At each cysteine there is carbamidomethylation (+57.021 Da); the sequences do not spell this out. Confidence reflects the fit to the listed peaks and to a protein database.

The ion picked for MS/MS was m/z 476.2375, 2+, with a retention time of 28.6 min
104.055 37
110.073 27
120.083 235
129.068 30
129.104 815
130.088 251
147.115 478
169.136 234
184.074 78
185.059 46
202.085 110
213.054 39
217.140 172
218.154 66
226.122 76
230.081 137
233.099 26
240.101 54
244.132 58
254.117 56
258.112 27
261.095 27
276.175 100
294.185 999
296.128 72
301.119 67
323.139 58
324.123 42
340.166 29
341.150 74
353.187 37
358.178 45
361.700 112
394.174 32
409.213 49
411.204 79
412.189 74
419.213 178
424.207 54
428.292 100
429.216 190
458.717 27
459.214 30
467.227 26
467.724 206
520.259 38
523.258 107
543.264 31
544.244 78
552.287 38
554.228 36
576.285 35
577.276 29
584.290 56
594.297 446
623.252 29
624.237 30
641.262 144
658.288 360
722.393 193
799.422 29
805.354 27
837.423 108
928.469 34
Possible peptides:
1. NDKANDFK 99%
Elemental formula: C40H62N12O15; Precursor error: +15.4 ppm; Neutral mass: 950.460 Da; Cleavage: one end was not made by the enzyme
Peak identities: 147.115 y1 +K, 294.185 y2 +F, 409.213 y3 +D, 523.258 y4 +N, 594.297 y5 +A, 722.393 y6 +K, 361.700 y6++, 837.423 y7 +D, 419.213 y7++, 230.081 b2 +ND, 358.178 b3 +K, 429.216 b4 +A, 543.264 b5 +N, 658.288 b6 +D, 805.354 b7 +F, 129.104 y1-H2O, 130.088 y1-NH3, 276.175 y2-H2O, 576.285 y5-H2O, 577.276 y5-NH3, 353.187 y6-NH3++, 213.054 b2-NH3, 340.166 b3-H2O, 341.150 b3-NH3, 411.204 b4-H2O, 412.189 b4-NH3, 641.262 b6-NH3, 394.174 b7-H2O++, 202.085 a2, 467.227 precursor-H2O++, 467.724 precursor-NH3++, 244.132 int. DK, 301.119 int. AND, 120.083 imm. F

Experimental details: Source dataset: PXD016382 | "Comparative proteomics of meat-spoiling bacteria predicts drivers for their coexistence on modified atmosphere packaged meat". Conditions of this sample: material: bacterial cells; medium: meat simulation medium; time: exponential growth phase. Protease: trypsin. Data were collected with HCD fragmentation on Q Exactive HF-X.